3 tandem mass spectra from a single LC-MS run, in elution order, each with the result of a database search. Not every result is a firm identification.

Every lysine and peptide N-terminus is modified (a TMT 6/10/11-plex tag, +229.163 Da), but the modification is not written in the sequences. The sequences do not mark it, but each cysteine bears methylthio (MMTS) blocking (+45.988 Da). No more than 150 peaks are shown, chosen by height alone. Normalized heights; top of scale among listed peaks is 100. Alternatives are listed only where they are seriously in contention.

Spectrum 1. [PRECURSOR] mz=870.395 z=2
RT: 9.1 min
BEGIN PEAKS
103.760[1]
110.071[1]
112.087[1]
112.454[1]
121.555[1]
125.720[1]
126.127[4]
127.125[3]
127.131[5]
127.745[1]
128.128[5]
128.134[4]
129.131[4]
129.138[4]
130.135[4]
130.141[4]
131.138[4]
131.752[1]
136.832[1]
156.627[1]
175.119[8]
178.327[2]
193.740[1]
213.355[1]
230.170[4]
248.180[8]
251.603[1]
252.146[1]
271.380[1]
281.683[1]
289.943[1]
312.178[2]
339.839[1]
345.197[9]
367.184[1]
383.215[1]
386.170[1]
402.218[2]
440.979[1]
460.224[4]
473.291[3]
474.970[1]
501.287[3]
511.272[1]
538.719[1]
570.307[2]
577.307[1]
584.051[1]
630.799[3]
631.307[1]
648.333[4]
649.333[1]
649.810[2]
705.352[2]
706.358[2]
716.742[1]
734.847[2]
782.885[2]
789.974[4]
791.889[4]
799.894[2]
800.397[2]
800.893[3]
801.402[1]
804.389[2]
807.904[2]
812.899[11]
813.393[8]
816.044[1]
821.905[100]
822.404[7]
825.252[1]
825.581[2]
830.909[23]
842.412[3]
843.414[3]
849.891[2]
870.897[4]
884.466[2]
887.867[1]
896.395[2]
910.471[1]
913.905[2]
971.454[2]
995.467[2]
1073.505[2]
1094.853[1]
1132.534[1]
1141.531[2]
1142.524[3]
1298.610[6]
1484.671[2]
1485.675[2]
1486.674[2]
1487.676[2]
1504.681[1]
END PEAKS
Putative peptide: DGVS(ph)TEHGHQAHR
Reliability: likely
Alternative assignments: DGVST(ph)EHGHQAHR [long shot]
Measured neutral mass: 1738.775 Da
Interpreted peaks (best match): y1+ at 175.119, y2+ at 312.178, y3+ at 383.215, y4+ at 511.272, y5+ at 648.333, y6+ at 705.352, y7+ at 842.412, y8+ at 971.454, b1+ at 345.197, b2+ at 402.218, b3+ at 501.287, y10-H3PO4+ at 1141.531, b4-H3PO4+ at 570.307, a3+ at 473.291, H immonium at 110.071, R-NH3 immonium at 112.087, intact tag at 230.170, reporter ion at 126.127, reporter ion at 127.125, reporter ion at 127.131, reporter ion at 128.128, reporter ion at 128.134, reporter ion at 129.131, reporter ion at 129.138, reporter ion at 130.135, reporter ion at 130.141, reporter ion at 131.138, y5+ iso1 at 649.333, y7+ iso1 at 843.414

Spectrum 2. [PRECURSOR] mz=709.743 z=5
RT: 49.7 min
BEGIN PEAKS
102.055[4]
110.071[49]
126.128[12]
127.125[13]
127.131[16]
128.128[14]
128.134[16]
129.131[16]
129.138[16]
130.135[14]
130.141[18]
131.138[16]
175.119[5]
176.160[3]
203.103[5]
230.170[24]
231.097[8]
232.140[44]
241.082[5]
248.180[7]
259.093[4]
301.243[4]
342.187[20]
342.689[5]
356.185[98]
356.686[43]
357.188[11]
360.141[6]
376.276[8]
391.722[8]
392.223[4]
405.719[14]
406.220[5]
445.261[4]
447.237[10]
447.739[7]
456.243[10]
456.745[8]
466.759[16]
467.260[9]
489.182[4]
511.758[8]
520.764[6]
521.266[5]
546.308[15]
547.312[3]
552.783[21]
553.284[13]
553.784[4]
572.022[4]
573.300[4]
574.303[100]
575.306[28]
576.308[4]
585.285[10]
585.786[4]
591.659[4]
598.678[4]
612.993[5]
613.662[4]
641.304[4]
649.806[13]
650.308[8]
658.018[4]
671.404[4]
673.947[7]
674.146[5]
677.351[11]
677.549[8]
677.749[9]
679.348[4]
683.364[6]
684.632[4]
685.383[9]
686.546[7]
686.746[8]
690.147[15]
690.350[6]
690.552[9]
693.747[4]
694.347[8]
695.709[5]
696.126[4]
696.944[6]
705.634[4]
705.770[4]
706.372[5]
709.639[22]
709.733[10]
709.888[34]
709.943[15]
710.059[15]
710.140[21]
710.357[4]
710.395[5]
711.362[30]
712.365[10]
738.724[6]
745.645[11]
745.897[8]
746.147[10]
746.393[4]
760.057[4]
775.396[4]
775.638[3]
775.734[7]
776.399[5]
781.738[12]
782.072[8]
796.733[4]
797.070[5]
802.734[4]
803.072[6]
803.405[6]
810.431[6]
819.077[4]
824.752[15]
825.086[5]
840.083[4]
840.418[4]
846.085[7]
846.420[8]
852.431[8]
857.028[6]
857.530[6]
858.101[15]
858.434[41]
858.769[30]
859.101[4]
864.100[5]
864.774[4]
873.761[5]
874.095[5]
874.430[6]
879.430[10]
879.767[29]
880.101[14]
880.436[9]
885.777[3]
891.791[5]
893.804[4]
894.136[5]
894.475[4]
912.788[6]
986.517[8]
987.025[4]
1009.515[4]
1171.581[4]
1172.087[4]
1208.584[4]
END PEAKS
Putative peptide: ASGEHVTEEEIES(ph)LM(ox)KDGDKNNDGR isolated at M+1
Reliability: near certain
Alternative assignments: none
Monoisotopic mass: 3542.6805 Da
Measured neutral mass: 3543.679 Da (M+1 peak)
Interpreted peaks: y1+ at 175.119, y2+ at 232.140, y6++ at 466.759, y8++ at 552.783, y12+++ at 612.993, b3+ at 445.261, b4+ at 574.303, b5+ at 711.362, b5++ at 356.185, b6+ at 810.431, b6++ at 405.719, b7++ at 456.243, b8++ at 520.764, b9++ at 585.285, b10++ at 649.806, b7-H2O++ at 447.237, b8-H2O++ at 511.758, b17-H3PO4++ at 1171.581, a4+ at 546.308, a5+ at 683.364, int TE-CO at 203.103, int TE at 231.097, int EE-H2O at 241.082, int EE at 259.093, int TEE at 360.141, int TEEE at 489.182, int M(ox)KDG at 677.351, E immonium at 102.055, H immonium at 110.071, intact tag at 230.170, reporter ion at 126.128, reporter ion at 127.125, reporter ion at 127.131, reporter ion at 128.128, reporter ion at 128.134, reporter ion at 129.131, reporter ion at 129.138, reporter ion at 130.135, reporter ion at 130.141, reporter ion at 131.138, b5++ iso1 at 356.686, b5++ iso2 at 357.188, b6++ iso1 at 406.220, b7-H2O++ iso1 at 447.739, b7++ iso1 at 456.745, y6++ iso1 at 467.260, b8++ iso1 at 521.266, a4+ iso1 at 547.312, y8++ iso1 at 553.284, y8++ iso2 at 553.784, b4+ iso1 at 575.306, b4+ iso2 at 576.308, b9++ iso1 at 585.786, b10++ iso1 at 650.308, b5+ iso1 at 712.365, b17-H3PO4++ iso1 at 1172.087

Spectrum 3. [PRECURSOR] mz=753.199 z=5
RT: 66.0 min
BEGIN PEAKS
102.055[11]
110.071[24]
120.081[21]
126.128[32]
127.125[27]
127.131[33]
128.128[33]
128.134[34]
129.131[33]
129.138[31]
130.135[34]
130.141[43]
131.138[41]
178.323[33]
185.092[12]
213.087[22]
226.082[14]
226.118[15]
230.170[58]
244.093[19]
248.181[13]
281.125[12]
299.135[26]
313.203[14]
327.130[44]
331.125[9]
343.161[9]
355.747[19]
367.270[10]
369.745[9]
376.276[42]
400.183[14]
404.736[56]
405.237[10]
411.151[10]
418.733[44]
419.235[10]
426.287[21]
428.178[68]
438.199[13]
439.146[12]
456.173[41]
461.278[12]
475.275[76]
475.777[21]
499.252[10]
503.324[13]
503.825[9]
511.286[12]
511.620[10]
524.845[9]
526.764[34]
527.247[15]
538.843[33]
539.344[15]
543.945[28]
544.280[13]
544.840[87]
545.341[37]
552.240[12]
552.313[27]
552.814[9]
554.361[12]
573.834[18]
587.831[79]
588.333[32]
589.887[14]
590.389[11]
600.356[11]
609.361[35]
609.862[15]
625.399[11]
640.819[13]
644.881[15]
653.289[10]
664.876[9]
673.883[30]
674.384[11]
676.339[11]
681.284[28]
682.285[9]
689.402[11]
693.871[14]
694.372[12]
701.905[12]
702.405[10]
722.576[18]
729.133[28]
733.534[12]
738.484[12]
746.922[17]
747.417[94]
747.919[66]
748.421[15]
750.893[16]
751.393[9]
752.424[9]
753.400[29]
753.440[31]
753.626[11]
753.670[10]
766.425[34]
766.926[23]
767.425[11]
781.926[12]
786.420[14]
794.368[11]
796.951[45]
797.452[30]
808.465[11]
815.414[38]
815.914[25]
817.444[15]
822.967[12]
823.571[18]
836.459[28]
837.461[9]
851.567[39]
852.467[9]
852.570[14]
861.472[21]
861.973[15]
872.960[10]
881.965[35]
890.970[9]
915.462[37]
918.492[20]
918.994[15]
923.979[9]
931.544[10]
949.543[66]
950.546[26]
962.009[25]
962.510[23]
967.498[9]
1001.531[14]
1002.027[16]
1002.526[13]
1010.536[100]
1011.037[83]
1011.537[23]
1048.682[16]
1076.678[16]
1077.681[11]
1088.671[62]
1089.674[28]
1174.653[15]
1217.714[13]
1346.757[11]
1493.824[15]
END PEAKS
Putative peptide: RVS(ph)AILPGAPDNELPSNEVFQ(deam)EPEEKK
Reliability: very likely
Alternative assignments: none
Monoisotopic mass: 3760.9533 Da
Measured neutral mass: 3760.959 Da
Interpreted peaks: y1+ at 376.276, y2+ at 733.534, y2++ at 367.270, y5+ at 1088.671, y5++ at 544.840, y6+ at 1217.714, y6++ at 609.361, y7+ at 1346.757, y7++ at 673.883, y8+ at 1493.824, y8++ at 747.417, y9++ at 796.951, y10++ at 861.472, y11++ at 918.492, y12++ at 962.009, y13++ at 1010.536, b5+ at 836.459, b5++ at 418.733, b6+ at 949.543, b6++ at 475.275, b8++ at 552.313, b9+ at 1174.653, b9++ at 587.831, b11++ at 693.871, b12++ at 750.893, b13++ at 815.414, y6-H2O++ at 600.356, y7-H2O++ at 664.876, y10-H2O++ at 852.467, y13-H2O++ at 1001.531, b3-H3PO4+ at 554.361, b4-H3PO4+ at 625.399, b4-H3PO4++ at 313.203, b5-H3PO4+ at 738.484, b5-H3PO4++ at 369.745, b6-H3PO4+ at 851.567, b6-H3PO4++ at 426.287, b8-H3PO4++ at 503.324, b9-H3PO4+ at 1076.678, b9-H3PO4++ at 538.843, b11-H3PO4++ at 644.881, b12-H3PO4++ at 701.905, b13-H3PO4++ at 766.425, b14-H3PO4++ at 822.967, a5+ at 808.465, int PS at 185.092, int PD at 213.087, int NE-H2O at 226.082, int PGA at 226.118, int NE at 244.093, int PSN-H2O at 281.125, int PSN at 299.135, int PDN at 327.130, int SNE at 331.125, int NEV at 343.161, int PSNE at 428.178, int PGAPD at 438.199, int PDNE at 456.173, int PSNEV at 527.247, int PGAPDN at 552.240, E immonium at 102.055, F immonium at 120.081, intact tag at 230.170, reporter ion at 126.128, reporter ion at 127.125, reporter ion at 127.131, reporter ion at 128.128, reporter ion at 128.134, reporter ion at 129.131, reporter ion at 129.138, reporter ion at 130.135, reporter ion at 130.141, reporter ion at 131.138, b5++ iso1 at 419.235, b6++ iso1 at 475.777, b8-H3PO4++ iso1 at 503.825, b9-H3PO4++ iso1 at 539.344, y5++ iso1 at 545.341, b8++ iso1 at 552.814, b9++ iso1 at 588.333, y6++ iso1 at 609.862, y7++ iso1 at 674.384, b11++ iso1 at 694.372, b12-H3PO4++ iso1 at 702.405, y8++ iso1 at 747.919, y8++ iso2 at 748.421, b12++ iso1 at 751.393, b13-H3PO4++ iso1 at 766.926, b13-H3PO4++ iso2 at 767.425, y9++ iso1 at 797.452, b13++ iso1 at 815.914, b5+ iso1 at 837.461, b6-H3PO4+ iso1 at 852.570, y10++ iso1 at 861.973, y11++ iso1 at 918.994, b6+ iso1 at 950.546, y12++ iso1 at 962.510, y13-H2O++ iso1 at 1002.027, y13-H2O++ iso2 at 1002.526, y13++ iso1 at 1011.037, y13++ iso2 at 1011.537, b9-H3PO4+ iso1 at 1077.681, y5+ iso1 at 1089.674

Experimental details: The sample is from Mus musculus. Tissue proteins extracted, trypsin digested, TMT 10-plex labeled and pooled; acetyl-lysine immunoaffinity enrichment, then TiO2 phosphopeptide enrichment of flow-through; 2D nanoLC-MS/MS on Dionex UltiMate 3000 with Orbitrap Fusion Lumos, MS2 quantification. Sample details: strain: C57BL/6J; material: quadriceps muscle; extract: TiO2 phosphopeptide enrichment (acetyl-lysine flow-through); sex: male; mixed groups: young, aged, aged + Corylin, pooled reference. Protein cleavage by trypsin. Acquisition was done on Orbitrap Fusion Lumos.